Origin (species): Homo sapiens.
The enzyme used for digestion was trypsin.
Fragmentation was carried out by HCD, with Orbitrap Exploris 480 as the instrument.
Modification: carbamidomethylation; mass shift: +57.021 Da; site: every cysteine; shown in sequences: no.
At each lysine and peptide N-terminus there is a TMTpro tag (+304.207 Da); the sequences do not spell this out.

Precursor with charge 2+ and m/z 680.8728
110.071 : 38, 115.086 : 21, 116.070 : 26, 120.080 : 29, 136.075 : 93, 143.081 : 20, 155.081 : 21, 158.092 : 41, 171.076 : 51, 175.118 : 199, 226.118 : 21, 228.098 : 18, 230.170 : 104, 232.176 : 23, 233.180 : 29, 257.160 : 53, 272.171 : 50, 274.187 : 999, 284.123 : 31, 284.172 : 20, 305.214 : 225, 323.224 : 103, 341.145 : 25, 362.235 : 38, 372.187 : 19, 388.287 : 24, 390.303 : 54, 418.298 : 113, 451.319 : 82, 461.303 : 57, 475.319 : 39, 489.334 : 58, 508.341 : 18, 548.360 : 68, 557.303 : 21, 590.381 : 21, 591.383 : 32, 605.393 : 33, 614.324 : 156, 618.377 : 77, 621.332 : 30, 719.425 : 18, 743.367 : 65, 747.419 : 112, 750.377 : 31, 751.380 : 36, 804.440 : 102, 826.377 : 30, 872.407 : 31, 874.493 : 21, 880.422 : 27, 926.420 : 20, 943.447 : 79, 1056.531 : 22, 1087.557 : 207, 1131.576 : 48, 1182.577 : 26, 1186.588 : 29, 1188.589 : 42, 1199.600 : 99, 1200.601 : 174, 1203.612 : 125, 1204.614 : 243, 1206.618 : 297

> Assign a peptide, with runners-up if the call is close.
{"LAEEGPADVR": "high, 99%"}

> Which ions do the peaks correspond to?
155.081 → internal GP
158.092 → y1-NH3
175.118 → y1
226.118 → internal GPA
257.160 → y2-NH3
274.187 → y2
284.123 → internal EGP
305.214 → intact tag
341.145 → internal GPAD
372.187 → y7²⁺
390.303 → a1
418.298 → b1
489.334 → b2
557.303 → y5
590.381 → a3
614.324 → y6
618.377 → b3
719.425 → a4
743.367 → y7
747.419 → b4
804.440 → b5
872.407 → y8
926.420 → y9-NH3
943.447 → y9
1087.557 → b8

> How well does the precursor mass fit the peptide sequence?
Calc. m/z 680.8732, error -0.6 ppm.

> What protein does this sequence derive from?
Protocadherin-7 (PCDH7, O60245), residues 38 to 47.

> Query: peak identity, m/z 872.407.
The signal at m/z 872.407 corresponds to y8, namely the last 8 residues (EEGPADVR), charge 1+.

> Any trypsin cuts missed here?
Zero missed sites.